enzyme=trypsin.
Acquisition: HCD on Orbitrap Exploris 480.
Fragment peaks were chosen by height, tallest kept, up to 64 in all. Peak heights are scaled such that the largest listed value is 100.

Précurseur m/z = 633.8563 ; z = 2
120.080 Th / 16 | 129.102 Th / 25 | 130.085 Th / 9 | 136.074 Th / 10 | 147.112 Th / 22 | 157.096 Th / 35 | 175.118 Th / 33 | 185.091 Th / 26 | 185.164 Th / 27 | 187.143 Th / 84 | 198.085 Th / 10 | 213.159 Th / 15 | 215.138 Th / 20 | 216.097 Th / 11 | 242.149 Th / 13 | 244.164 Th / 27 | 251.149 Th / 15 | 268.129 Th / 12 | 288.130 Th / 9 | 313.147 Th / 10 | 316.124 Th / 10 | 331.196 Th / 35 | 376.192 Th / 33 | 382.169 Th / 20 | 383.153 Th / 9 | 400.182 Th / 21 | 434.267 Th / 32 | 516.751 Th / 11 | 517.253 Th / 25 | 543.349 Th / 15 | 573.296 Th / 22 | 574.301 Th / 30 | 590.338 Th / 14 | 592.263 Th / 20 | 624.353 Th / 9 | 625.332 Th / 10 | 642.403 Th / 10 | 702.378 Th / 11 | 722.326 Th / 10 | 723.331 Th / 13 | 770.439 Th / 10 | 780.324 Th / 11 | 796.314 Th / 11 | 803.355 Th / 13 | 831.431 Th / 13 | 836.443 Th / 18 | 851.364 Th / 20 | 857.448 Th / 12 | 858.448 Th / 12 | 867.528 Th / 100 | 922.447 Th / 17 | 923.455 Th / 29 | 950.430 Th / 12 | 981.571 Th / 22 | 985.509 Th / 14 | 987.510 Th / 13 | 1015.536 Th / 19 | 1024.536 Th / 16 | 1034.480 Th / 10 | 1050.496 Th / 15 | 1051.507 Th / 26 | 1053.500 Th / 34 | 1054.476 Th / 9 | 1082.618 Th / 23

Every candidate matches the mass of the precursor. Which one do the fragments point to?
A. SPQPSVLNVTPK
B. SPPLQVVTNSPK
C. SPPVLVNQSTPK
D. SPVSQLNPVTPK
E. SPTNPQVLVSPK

E. Matched b and y ion counts: 6 for A, 6 for B, 5 for C, 5 for D and 11 for E.

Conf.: firm
Labelled peaks:
  129.102 y1-H2O
  130.085 y1-NH3
  147.112 y1
  157.096 a2
  185.091 b2
  244.164 y2
  268.129 b3-H2O
  331.196 y3
  382.169 b4-H2O
  383.153 b4-NH3
  400.182 b4
  434.267 y8^2
  543.349 y5
  590.338 y11^2
  867.528 y8
  981.571 y9
  1082.618 y10